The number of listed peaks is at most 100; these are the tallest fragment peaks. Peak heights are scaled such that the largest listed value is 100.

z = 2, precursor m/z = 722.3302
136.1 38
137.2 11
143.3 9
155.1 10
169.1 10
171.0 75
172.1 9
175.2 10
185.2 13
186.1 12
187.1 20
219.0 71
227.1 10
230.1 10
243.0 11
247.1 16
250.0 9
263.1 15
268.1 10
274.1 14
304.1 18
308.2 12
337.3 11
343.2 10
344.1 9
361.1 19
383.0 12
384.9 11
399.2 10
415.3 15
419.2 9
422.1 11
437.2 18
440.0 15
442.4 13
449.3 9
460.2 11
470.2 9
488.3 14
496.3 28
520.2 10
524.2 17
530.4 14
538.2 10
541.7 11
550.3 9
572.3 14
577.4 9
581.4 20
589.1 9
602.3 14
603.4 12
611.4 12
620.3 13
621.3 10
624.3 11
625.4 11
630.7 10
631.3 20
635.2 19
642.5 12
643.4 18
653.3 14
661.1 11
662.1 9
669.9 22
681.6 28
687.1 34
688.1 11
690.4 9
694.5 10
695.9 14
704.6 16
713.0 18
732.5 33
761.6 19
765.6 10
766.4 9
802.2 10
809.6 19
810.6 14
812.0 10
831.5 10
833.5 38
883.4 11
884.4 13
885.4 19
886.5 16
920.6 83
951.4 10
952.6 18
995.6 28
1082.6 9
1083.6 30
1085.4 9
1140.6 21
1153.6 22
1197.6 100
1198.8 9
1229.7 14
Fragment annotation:
155.1  y1 +K[Label:13C(6)15N(2)]
268.1  y2 +I
415.3  y3 +F
530.4  y4 +D
631.3  y5 +T
732.5  y6 +T
833.5  y7 +T
920.6  y8 +S
1083.6  y9 +Y
1140.6  y10 +G
1197.6  y11 +G
247.1  b2 +DM
304.1  b3 +G
361.1  b4 +G
524.2  b5 +Y
343.2  b4-18
219.0  a2
136.1  imm. Y
Peptide matches:
  DMGGYSTTTDFIK[Label:13C(6)15N(2)]	99%
Formula: C56[13C]6H94N12[15N]2O23S; Calculated monoisotopic mass: 1442.6479 Da; Error: -1.4 ppm; Cleavages seen: 11 of 12; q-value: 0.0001; Species: Homo sapiens; Order not fixed by the main ion series: D1-M2

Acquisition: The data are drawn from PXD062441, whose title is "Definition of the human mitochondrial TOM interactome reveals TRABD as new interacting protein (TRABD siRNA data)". Species sampled: Homo sapiens. Sample details: strain: HEK293 Flp-In T-REx; material: whole cell lysate; medium: SILAC DMEM high glucose with 10% dialyzed FBS; time: 72 h after siRNA transfection; silac mix: TRABD siRNA versus non-targeting siRNA. The sample was digested using trypsin. How were the spectra acquired? On Orbitrap Ascend, using HCD. The fragment scans are low resolution (about ±0.5 m/z).